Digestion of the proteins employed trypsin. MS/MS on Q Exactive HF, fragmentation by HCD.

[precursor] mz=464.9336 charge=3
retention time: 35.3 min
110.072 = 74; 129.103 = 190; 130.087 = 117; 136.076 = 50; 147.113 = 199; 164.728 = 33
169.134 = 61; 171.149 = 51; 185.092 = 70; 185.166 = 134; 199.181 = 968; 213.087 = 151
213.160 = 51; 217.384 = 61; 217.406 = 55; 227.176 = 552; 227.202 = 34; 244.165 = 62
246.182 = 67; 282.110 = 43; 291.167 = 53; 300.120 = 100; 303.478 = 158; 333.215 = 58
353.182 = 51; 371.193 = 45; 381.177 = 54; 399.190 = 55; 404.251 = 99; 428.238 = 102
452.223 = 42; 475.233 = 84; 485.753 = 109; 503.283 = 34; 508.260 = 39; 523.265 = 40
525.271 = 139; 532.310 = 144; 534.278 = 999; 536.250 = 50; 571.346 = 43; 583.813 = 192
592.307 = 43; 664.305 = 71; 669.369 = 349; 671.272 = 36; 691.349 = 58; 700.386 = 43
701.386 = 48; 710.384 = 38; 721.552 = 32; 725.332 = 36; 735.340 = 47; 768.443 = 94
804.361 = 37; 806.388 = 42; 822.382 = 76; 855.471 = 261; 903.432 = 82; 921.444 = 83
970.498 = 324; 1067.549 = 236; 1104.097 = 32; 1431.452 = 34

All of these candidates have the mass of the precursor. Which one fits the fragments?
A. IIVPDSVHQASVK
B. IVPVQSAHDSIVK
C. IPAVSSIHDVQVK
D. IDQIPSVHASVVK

Candidate A: IIVPDSVHQASVK. Number of matched b and y ions: 15 for A, 3 for B, 2 for C and 2 for D.

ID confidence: confident, 99%
Marked peaks: 110.072 imm(H), 129.103 y1-H2O, 130.087 y1-NH3, 147.113 y1, 185.092 internal-PD-CO, 185.166 internal-IV-CO, 199.181 a2, 213.087 internal-PD, 213.160 internal-IV, 227.176 b2, 246.182 y2, 282.110 internal-PDS-H2O, 300.120 internal-PDS, 333.215 y3, 399.190 internal-VPDS, 404.251 y4, 428.238 y8²⁺, 452.223 internal-SVHQ, 485.753 y9²⁺, 525.271 y10-H2O²⁺, 532.310 y5, 534.278 y10²⁺, 536.250 internal-PDSVH, 583.813 y11²⁺, 664.305 internal-PDSVHQ, 669.369 y6, 768.443 y7, 855.471 y8, 970.498 y9, 1067.549 y10